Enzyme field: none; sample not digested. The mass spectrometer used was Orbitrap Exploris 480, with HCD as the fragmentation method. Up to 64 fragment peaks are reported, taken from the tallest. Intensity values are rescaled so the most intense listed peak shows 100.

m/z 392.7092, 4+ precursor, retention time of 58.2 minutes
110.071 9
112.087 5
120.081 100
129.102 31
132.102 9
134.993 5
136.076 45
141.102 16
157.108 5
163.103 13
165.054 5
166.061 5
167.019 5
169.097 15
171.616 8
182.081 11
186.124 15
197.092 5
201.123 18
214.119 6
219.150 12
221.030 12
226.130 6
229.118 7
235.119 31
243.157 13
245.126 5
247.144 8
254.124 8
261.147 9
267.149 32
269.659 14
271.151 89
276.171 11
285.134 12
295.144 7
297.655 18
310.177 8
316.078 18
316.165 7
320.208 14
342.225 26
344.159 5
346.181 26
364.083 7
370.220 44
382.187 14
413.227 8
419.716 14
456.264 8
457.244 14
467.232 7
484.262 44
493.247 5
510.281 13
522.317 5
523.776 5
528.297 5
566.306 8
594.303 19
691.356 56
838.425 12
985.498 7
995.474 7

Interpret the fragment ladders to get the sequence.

For precursor m/z 392.7092 and charge 4+: neutral mass 1566.808 Da.

y ladder as read from the C-terminus, with water plus a proton (19.018) as the base:
y1 182.081: +163.063 = Y
y2 310.177: +128.096 = K
y3 457.244: +147.067 = F
y4 594.303: +137.059 = H
y5 691.356: +97.053 = P
y6 838.425: +147.069 = F
y7 985.498: +147.073 = F
Final y -> MH+: 582.32 = residues left unassigned

From a start of one proton (1.007), the b ions read from the N-terminal end:
b2 271.151: +270.144 = a gap consistent with N + R
b3 370.220: +99.069 = V
b4 484.262: +114.042 = N

Joining the ladders at b 484.262 and y 985.498: 99.06 = V

Together the steps give {270.144}VNVFFPHFKY, with each open stretch written as its mass.

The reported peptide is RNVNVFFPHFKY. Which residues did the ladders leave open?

270.144 Da is RN, whose residues add up to 270.144.
Its calculated mass is 1566.810 Da, and the precursor gives 1566.808.

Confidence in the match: 99%
Fragment ions: 110.071: imm. H | 112.087: imm. R-NH3 | 120.081: imm. F | 136.076: imm. Y | 182.081: y1 | 186.124: internal-NV-CO | 214.119: internal-NV | 219.150: internal-VF-CO | 235.119: internal-PH | 243.157: a2 | 245.126: internal-FP | 247.144: internal-VF | 254.124: b2-NH3 | 267.149: internal-FF-CO | 271.151: b2 | 276.171: internal-FK | 285.134: internal-HF | 295.144: internal-FF | 297.655: y4++ | 310.177: y2 | 342.225: a3 | 346.181: y5++ | 370.220: b3 | 382.187: internal-FPH | 413.227: internal-HFK | 419.716: y6++ | 457.244: y3 | 467.232: b4-NH3 | 484.262: b4 | 493.247: y7++ | 510.281: internal-PHFK | 566.306: b5-NH3 | 594.303: y4 | 691.356: y5 | 838.425: y6 | 985.498: y7